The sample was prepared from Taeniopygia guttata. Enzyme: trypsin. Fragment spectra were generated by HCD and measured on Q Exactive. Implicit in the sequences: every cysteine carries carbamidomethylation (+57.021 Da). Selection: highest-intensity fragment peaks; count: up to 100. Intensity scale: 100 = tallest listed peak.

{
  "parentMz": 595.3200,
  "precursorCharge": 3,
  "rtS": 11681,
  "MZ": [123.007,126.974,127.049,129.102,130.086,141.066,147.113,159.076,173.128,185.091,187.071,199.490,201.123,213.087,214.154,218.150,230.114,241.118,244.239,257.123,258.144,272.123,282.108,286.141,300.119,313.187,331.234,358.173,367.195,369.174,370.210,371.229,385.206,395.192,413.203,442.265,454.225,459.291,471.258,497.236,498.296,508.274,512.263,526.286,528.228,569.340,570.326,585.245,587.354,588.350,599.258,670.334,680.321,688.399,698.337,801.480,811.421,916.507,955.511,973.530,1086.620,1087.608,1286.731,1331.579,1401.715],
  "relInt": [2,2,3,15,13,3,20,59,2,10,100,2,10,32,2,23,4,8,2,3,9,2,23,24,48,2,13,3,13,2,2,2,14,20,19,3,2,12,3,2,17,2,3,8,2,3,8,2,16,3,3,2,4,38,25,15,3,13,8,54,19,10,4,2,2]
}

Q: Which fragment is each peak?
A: {"147.113": "y1 +K", "218.150": "y2 +A", "331.234": "y3 +L", "459.291": "y4 +Q", "587.354": "y5 +Q", "688.399": "y6 +T", "801.480": "y7 +L", "916.507": "y8 +D", "973.530": "y9 +G", "1086.620": "y10 +L", "1286.731": "y12 +SL", "187.071": "b2 +DA", "286.141": "b3 +V", "585.245": "b6 +PDS", "698.337": "b7 +L", "811.421": "b8 +L", "129.102": "y1-18", "130.086": "y1-17", "201.123": "y2-17", "442.265": "y4-17", "570.326": "y5-17", "955.511": "y9-18", "680.321": "b7-18", "159.076": "a2", "258.144": "a3", "185.091": "PD-28 internal", "213.087": "PD internal", "230.114": "TQ internal", "257.123": "QQ internal", "282.108": "PDS-18 internal", "300.119": "PDS internal", "313.187": "QLA internal", "358.173": "TQQ internal", "370.210": "QQL internal", "371.229": "SLLG internal", "413.203": "PDSL internal", "471.258": "LTQQ internal", "526.286": "PDSLL internal"}

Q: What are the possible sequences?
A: DAVPDSLLGDLTQQLAK
Posterior probability: 99%

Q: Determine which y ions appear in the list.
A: y1, y2, y3, y4, y5, y6, y7, y8, y9, y10 and y12.

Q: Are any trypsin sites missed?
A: None were missed.

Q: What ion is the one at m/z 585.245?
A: Identity of m/z 585.245: b6 - the first 6 residues (DAVPDS), charge 1+.